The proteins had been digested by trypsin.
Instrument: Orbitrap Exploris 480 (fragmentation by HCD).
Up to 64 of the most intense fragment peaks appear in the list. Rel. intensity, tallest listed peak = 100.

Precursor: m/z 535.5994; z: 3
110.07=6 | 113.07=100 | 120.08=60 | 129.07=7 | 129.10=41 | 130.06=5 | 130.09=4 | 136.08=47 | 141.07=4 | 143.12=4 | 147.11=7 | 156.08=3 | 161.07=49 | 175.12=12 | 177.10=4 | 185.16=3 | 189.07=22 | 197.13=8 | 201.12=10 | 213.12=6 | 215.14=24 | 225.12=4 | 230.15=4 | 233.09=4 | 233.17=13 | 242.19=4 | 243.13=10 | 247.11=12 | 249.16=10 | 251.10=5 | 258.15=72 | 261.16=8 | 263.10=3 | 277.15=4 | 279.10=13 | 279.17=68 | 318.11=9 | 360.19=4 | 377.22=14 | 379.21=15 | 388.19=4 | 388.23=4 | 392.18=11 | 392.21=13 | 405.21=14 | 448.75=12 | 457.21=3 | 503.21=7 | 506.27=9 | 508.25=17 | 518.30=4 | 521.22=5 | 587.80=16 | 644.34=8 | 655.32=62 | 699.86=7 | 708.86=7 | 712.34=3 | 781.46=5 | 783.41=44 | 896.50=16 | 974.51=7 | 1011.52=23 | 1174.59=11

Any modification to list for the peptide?
No.

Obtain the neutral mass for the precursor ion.
1603.776 Da [(m/z − 1.00728) × 3].

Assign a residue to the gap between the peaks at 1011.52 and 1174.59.
The two peaks differ by 163.07; this matches tyrosine (Y), residue mass 163.06.

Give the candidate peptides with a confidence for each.
GMELYDIKFEFGR (99%)

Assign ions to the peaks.
175.12  y1
379.21  y3
508.25  y4
655.32  y5
783.41  y6
392.21  y6++
896.50  y7
448.75  y7++
1011.52  y8
506.27  y8++
1174.59  y9
587.80  y9++
644.34  y10++
708.86  y11++
189.07  b2
318.11  b3
699.86  y11-H2O++
161.07  a2
215.14  internal-EL-CO
225.12  internal-EL-H2O
242.19  internal-IK
243.13  internal-EL
249.16  internal-LY-CO
251.10  internal-YD-CO
277.15  internal-LY
279.10  internal-YD
392.18  internal-LYD
405.21  internal-KFE
518.30  internal-IKFE
521.22  internal-ELYD
120.08  imm(F)
136.08  imm(Y)